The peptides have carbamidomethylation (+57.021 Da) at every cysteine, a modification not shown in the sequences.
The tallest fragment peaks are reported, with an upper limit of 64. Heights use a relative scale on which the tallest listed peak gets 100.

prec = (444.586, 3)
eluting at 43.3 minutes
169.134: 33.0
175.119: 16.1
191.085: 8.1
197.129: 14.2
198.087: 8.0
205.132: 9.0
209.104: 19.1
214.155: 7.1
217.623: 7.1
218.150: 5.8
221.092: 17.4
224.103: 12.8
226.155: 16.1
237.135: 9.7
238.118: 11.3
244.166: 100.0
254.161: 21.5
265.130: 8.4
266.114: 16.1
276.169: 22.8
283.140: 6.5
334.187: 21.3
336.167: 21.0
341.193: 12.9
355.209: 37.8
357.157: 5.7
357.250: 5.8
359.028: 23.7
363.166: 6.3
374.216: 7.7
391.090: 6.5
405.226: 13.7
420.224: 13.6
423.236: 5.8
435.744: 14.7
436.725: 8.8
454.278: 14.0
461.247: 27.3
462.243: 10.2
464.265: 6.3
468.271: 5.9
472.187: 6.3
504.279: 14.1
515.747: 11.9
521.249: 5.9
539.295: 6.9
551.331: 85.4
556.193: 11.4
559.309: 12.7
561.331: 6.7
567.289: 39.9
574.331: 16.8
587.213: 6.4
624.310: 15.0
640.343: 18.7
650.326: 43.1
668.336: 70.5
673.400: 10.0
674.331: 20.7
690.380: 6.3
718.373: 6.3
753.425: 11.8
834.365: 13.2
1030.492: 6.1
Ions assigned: y2 (218.15) | b2-NH3 (237.14) | b2 (254.16) | y5^2 (276.17) | internal-PVH (334.19) | b3 (341.19) | y3 (355.21) | internal-PVHA (405.23) | y4 (454.28) | a5 (539.30) | y5 (551.33) | b5 (567.29) | a6 (640.34) | b6-H2O (650.33) | b6 (668.34)
Likeliest peptide: RPSPETIPVHAK
Estimated confidence: 0.99
Cleavages seen: 8 of 11; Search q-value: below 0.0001; Species: Ruegeria pomeroyi
Probable co-eluting peptide: NGKPVCDDSLPK (3+, m/z 443.89): y2 (244.17) | y3 (357.25) | y5 (559.31) | y7 (834.37) | y9 (1030.49)

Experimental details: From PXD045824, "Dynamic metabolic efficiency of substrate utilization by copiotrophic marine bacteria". Species in the dataset: Alteromonas macleodii and Ruegeria pomeroyi DSS-3. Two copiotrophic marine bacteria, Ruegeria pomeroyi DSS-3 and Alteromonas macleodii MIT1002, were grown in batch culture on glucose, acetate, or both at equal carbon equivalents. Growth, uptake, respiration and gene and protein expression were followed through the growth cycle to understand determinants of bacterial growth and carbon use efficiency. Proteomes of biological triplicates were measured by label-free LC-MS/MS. Conditions of this sample: strain: DSS-3; material: cells; medium: acetate. Protein digestion was performed with trypsin. The spectra were recorded on Orbitrap Fusion.